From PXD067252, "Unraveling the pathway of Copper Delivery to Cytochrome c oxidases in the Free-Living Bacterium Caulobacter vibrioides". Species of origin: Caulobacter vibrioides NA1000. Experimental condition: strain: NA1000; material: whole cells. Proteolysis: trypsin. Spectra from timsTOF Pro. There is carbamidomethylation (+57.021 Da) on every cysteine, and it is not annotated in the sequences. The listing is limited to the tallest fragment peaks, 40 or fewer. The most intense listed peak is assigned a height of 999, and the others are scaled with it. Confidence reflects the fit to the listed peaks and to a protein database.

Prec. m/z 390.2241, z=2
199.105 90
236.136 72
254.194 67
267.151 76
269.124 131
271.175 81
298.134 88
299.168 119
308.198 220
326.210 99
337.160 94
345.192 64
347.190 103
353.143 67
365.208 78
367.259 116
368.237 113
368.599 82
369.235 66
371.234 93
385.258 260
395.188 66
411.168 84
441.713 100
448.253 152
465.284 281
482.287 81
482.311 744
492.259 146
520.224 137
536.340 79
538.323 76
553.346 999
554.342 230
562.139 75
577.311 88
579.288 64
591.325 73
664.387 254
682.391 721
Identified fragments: 385.258 (y3); 553.346 (y5); 395.188 (b4); 271.175 (y2-NH3); 199.105 (a2)
Sequence: (+42.01)-SPPAPLR (0.80)
Observed mass: 778.434 Da